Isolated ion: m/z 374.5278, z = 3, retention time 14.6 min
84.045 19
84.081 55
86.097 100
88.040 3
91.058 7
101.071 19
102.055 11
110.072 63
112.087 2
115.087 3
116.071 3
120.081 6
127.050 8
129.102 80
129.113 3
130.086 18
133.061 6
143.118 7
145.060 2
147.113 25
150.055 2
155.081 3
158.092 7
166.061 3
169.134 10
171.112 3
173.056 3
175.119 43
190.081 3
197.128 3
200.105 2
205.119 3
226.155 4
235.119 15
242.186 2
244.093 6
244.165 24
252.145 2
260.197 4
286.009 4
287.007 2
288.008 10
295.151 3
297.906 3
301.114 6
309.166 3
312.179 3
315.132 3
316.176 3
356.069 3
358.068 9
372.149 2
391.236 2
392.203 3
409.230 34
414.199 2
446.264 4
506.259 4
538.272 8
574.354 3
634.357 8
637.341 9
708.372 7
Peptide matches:
1. LGDQAVEPHR [0.99]
PTMs: none; Chemical formula: C47H76N16O16; Theoretical neutral mass: 1120.5625 Da; Share of listed intensity explained: 54%; Backbone bonds with an ion: 7 of 9; From protein: Energy-dependent translational throttle protein EttA (ettA, A0A1I7NWI9); Position in protein: 535-544; Measured neutral mass: 1120.562 Da; Residues whose order the peaks leave open: L1-G2, D3-Q4
Fragment annotation: 84.045: immonium E-H2O; 86.097: immonium L/I; 88.040: immonium D; 101.071: immonium Q; 102.055: immonium E; 110.072: immonium H; 112.087: immonium R-NH3; 129.113: immonium R; 143.118: a2; 145.060: int. GD-CO; 158.092: y1-NH3; 171.112: b2; 173.056: int. GD; 175.119: y1; 200.105: int. QA; 205.119: y3^2; 235.119: int. PH; 244.093: int. DQ; 295.151: y2-NH3; 301.114: int. GDQ; 312.179: y2; 315.132: int. DQA; 372.149: int. GDQA; 392.203: y3-NH3; 409.230: y3; 414.199: b4; 538.272: y4; 637.341: y5; 708.372: y6

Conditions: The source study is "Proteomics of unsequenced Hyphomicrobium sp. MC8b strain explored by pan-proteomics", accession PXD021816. Source species: Hyphomicrobium sp. MC8b. Conditions of this sample: strain: MC8b; material: cells; medium: mineral minimal medium; time: exponential phase; genome: PRJEB40967. The digesting enzyme was trypsin. Instrument: Q Exactive HF.